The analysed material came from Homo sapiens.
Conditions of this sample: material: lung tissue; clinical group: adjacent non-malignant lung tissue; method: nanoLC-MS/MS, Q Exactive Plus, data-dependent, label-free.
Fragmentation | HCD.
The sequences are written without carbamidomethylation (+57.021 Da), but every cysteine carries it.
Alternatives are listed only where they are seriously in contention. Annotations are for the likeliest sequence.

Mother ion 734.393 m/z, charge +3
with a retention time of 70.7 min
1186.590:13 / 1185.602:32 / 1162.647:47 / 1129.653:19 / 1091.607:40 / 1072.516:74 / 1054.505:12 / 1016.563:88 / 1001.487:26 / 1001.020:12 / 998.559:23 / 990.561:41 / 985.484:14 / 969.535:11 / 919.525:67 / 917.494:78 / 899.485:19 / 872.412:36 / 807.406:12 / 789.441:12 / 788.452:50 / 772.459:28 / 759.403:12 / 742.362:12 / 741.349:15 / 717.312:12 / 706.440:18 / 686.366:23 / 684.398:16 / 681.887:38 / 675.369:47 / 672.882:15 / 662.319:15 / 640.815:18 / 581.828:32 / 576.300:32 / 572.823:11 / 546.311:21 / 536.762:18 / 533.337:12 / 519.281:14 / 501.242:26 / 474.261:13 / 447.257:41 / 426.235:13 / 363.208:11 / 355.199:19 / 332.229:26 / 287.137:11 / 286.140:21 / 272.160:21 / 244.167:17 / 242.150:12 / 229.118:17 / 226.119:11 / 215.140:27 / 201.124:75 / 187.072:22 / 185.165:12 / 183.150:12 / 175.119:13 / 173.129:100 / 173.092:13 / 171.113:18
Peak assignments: 173.13 -> a2, 1016.56 -> y9, 917.49 -> y8, 201.12 -> b2, 1072.52 -> b10, 788.45 -> y7, 675.37 -> y6, 447.26 -> y4, 1185.60 -> b11, 576.30 -> y5, 1001.49 -> b9, 501.24 -> b9^2, 332.23 -> y3, 998.56 -> y9-H2O, 187.07 -> int(GE), 286.14 -> int(EVG), 1129.65 -> y10, 899.49 -> y8-H2O, 536.76 -> b10^2, 229.12 -> int(EV), 1001.02 -> y18^2, 1054.51 -> b10-H2O
Possible sequences:
- SLKEEVGEEAIVELVEN(deam)GKK, 99%
PTMs: deamidation on N17
Molecular formula: C95H161N23O36
Source protein: Myosin-9 (MYH9, P35579)
Location: 45-64
Observed mass: 2200.157 Da